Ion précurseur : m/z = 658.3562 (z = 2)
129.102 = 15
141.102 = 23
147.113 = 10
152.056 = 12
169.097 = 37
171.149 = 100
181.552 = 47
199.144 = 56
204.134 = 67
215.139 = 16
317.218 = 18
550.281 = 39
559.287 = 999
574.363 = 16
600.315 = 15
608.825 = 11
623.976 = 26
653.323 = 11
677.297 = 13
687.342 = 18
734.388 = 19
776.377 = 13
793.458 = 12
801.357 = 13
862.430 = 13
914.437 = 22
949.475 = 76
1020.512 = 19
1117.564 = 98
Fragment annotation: 129.102 y1-H2O, 141.102 PA-CO internal, 147.113 y1, 169.097 PA internal, 171.149 a2, 199.144 b2, 204.134 y2, 317.218 y3, 550.281 y11-H2O²⁺, 559.287 y11²⁺, 608.825 y12²⁺, 734.388 y7, 949.475 y9, 1020.512 y10, 1117.564 y11
Candidate: VVPASQC[+57.0215]GSLIGK
Posterior probability: 0.99
Formula: C56H98N16O18S
Theoretical neutral mass: 1314.6966 Da
Intensity explained: 87%
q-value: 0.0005
Measured neutral mass: 1314.698 Da
Specificity: one end was not made by the enzyme
Order not shown by the fragments: S5-Q6, C7-L10

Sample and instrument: Sample: Mus musculus. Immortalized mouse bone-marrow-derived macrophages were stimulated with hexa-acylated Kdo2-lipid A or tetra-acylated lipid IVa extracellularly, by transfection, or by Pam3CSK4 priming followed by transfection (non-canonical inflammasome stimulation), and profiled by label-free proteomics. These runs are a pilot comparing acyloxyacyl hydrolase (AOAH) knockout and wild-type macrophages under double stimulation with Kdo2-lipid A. Experimental condition: strain: immortalized bone-marrow-derived macrophages (iBMDM); material: cells; genotype: wild type; treatment: Pam3CSK4 priming then transfected Kdo2-lipid A (double stimulation); time: 6 h priming then 24 h transfection. Enzymatic digestion was performed using trypsin. The fragmentation method was HCD, and the measurements were made on LTQ Orbitrap Elite.